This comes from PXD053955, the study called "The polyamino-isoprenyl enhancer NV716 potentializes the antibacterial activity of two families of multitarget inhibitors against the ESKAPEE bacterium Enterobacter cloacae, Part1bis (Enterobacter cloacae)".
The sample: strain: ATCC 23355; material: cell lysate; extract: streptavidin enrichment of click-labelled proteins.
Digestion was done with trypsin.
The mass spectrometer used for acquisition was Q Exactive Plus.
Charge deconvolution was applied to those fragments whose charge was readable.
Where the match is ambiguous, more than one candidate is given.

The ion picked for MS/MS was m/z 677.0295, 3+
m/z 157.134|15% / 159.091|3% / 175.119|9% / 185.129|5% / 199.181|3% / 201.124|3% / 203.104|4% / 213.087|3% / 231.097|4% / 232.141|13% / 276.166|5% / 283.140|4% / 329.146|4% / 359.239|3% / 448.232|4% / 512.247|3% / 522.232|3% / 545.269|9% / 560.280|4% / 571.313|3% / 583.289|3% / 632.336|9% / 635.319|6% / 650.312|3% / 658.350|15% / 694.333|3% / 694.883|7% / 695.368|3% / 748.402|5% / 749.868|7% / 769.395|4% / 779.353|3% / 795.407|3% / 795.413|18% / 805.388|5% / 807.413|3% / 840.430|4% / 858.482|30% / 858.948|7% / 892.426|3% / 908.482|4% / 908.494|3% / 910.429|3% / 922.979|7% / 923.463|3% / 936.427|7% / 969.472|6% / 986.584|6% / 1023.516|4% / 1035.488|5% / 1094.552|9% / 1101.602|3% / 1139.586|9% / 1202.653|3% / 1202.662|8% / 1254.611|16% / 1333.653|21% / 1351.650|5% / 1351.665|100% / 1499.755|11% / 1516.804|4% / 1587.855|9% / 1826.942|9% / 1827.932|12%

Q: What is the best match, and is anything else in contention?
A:
- AIQEAQSVTDKPSLIIC[Carbamidomethyl]R (confidence 0.99)

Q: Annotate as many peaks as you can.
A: y1 175.119 | y3 448.232 | y7 858.482 | y8 986.584 | y9 1101.602 | y10 1202.653 | y12 2+ 694.883 | y13 1516.804 | y14 1587.855 | y15 2+ 858.948 | y16 2+ 922.979 | b2 185.129 | y16-H2O 1826.942 | y16-NH3 1827.932 | a2 157.134 | int(QEA) 329.146

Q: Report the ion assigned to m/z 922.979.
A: m/z 922.979 is due to y16 2+, that is, the last 16 residues (QEAQSVTDKPSLIICR), charge 2+.